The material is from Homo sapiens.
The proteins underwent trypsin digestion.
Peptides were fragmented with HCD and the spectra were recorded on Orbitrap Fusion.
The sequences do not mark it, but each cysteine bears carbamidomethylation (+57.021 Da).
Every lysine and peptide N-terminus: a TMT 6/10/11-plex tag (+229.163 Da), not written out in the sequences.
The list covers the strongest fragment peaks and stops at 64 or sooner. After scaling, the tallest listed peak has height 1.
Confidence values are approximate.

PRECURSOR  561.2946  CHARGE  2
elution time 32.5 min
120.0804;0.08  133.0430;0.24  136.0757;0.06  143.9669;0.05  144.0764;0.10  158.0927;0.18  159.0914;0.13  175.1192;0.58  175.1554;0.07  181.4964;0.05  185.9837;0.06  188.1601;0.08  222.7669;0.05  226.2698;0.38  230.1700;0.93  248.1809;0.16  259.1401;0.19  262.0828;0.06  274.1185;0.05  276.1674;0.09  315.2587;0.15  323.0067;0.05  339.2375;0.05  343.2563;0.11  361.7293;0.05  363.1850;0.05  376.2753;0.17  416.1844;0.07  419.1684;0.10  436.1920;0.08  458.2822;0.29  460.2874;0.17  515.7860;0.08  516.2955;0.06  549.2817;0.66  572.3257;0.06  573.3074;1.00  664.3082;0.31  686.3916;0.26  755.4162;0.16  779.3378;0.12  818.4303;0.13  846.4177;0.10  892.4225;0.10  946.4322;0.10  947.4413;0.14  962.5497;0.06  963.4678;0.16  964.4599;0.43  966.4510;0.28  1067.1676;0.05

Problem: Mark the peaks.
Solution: 133.0430 immonium C(cam); 158.0927 y1-NH3; 175.1192 y1; 230.1700 tag ion; 259.1401 y2-NH3; 276.1674 y2; 315.2587 a1; 343.2563 b1; 419.1684 y3-NH3; 436.1920 y3; 458.2822 b2; 549.2817 y4; 573.3074 b3; 664.3082 y5; 686.3916 b4; 779.3378 y6; 818.4303 a5; 846.4177 b5

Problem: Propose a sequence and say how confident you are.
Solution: LDDLCTR
Assignment confidence: very high

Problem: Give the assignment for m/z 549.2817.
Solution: The signal at m/z 549.2817 corresponds to y4, namely the last 4 residues (LCTR), charge 1+.

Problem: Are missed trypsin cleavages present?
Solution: None were missed.

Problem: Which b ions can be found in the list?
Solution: b1, b2, b3, b4 and b5.